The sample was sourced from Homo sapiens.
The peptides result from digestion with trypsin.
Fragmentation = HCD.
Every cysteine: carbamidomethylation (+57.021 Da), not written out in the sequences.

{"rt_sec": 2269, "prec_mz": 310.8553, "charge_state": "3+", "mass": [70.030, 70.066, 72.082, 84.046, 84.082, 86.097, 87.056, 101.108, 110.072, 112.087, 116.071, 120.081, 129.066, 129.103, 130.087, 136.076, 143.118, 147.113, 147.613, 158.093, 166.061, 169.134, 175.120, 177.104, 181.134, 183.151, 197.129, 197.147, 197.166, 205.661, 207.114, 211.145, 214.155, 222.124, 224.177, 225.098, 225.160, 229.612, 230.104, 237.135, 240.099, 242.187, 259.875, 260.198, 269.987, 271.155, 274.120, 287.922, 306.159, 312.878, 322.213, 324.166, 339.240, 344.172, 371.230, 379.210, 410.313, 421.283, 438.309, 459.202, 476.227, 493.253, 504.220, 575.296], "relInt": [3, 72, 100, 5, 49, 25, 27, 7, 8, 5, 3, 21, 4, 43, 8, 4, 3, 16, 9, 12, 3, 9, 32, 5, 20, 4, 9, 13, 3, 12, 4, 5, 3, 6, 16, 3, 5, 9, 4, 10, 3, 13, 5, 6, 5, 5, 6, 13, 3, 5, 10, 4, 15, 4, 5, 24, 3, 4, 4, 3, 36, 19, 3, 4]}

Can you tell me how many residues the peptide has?
8 residues long.

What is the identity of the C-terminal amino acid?
R (arginine).

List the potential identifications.
* KLPVNGFR (99%)

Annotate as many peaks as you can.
[(70.066, "immonium P"), (72.082, "immonium V"), (84.082, "immonium K-NH3"), (86.097, "immonium L/I"), (87.056, "immonium N"), (101.108, "a1"), (112.087, "immonium R-NH3"), (120.081, "immonium F"), (158.093, "y1-NH3"), (169.134, "internal PV-CO"), (175.120, "y1"), (197.129, "internal PV"), (211.145, "b4-NH3++"), (224.177, "b2-H2O"), (225.160, "b2-NH3"), (242.187, "b2"), (322.213, "b3-NH3"), (339.240, "b3"), (379.210, "y3"), (410.313, "a4"), (421.283, "b4-NH3"), (438.309, "b4"), (476.227, "y4-NH3"), (493.253, "y4"), (575.296, "y5-NH3")]